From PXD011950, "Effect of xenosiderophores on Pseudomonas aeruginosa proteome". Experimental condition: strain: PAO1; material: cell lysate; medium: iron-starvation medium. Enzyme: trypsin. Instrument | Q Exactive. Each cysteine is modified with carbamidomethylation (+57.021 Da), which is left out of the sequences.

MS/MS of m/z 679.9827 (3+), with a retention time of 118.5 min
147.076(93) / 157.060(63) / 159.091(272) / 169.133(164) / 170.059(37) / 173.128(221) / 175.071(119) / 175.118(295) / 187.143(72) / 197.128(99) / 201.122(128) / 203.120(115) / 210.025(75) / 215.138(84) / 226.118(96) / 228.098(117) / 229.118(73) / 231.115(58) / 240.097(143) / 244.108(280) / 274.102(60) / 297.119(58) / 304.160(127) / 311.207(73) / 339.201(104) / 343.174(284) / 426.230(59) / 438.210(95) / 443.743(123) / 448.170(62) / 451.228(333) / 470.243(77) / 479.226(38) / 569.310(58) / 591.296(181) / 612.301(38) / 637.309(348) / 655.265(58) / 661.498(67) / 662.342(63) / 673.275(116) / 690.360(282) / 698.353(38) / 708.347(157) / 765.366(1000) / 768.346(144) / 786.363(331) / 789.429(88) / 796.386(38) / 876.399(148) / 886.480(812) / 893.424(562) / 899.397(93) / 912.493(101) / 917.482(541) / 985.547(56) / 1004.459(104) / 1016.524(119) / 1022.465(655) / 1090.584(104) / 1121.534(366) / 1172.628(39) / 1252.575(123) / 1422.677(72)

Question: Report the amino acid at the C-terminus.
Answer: Residue: arginine (R).

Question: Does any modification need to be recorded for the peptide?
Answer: No modification to report.

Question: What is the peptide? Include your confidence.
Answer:
#1 SSADSPAGLMVEQGAWFER (confident)

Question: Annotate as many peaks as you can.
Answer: 765.366 is y6+ | 1022.465 is y8+ | 893.424 is y7+ | 1121.534 is y9+ | 637.309 is y4+ | 451.228 is y3+ | 786.363 is b9+ | 175.118 is y1+ | 159.091 is Imm-W | 708.347 is y5+ | 876.399 is y7-NH3+ | 768.346 is b9-H2O+ | 201.122 is internal VE-CO | 304.160 is y2+ | 1252.575 is y10+ | 175.071 is b2+ | 228.098 is b3-H2O+ | 673.275 is b8+ | 203.120 is internal MV-CO | 1004.459 is y8-H2O+ | 339.201 is internal PAGL | 226.118 is y3++ | 438.210 is y7-H2O++ | 147.076 is a2+ | 899.397 is b10-H2O+ | 470.243 is internal PAGLM | 229.118 is internal VE | 1422.677 is y12+ | 157.060 is b2-H2O+ | 448.170 is b5+ | 274.102 is internal SAD | 655.265 is b8-H2O+ | 569.310 is internal PAGLMV | 231.115 is internal MV

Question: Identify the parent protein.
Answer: PvdL (pvdL, Q9I157), residues 4175 to 4193.

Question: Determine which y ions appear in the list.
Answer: y1, y2, y3, y4, y5, y6, y7, y8, y9, y10 and y12.